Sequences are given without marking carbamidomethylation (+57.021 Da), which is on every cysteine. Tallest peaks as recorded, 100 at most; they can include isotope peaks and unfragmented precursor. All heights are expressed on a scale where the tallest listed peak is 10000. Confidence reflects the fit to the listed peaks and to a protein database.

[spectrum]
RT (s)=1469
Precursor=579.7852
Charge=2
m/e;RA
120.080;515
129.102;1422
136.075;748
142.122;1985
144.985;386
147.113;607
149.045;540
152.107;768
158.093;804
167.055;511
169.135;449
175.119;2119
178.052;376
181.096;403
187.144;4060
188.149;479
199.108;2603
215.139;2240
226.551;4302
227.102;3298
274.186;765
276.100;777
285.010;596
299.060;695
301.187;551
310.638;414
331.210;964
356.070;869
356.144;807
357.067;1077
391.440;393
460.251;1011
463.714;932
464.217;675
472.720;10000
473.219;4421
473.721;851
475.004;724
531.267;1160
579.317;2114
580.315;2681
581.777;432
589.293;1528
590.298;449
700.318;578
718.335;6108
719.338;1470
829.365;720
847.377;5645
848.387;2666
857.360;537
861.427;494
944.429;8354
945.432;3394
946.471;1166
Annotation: y1 at 175.12, y2 at 274.19, y3 at 331.21, y4 at 460.25, y5 at 589.29, y6 at 718.34, y7 at 847.38, y8 at 944.43, y8²⁺ at 472.72, b2 at 215.14, y1-NH3 at 158.09, y7-H2O at 829.37, y8-H2O²⁺ at 463.71, a2 at 187.14, TP-H2O internal at 181.10, TP internal at 199.11, PE internal at 227.10, PEE internal at 356.14, a2 isotope at 188.15, y8-H2O²⁺ isotope at 464.22, y8²⁺ isotope at 473.22, y8²⁺ 2nd isotope at 473.72, y5 isotope at 590.30, y6 isotope at 719.34, y7 isotope at 848.39, y8 isotope at 945.43
Top candidate: LTPEEEEGVR, 99%
Molecular formula: C48H79N13O20
Theoretical neutral mass: 1157.5564 Da
Precursor mass error: -0.5 ppm
Intensity explained: 71%
Backbone bonds with an ion: 8 of 9
Taxon: Fervidobacterium changbaicum
Measured neutral mass: 1157.556 Da
Order not shown by the fragments: L1-T2

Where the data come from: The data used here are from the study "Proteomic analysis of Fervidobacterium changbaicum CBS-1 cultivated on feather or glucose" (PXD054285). The biological material was derived from Fervidobacterium changbaicum. Comparative shotgun proteomics of the thermophilic bacterium Fervidobacterium changbaicum CBS-1 grown anaerobically on chicken feather or glucose as sole carbon source. Cellular proteome and exoproteome were analysed to find enzymes involved in feather keratin degradation. Experimental condition: strain: CBS-1; genome: CP026721. Protease for the digest: trypsin. Data were collected on Orbitrap Exploris 480.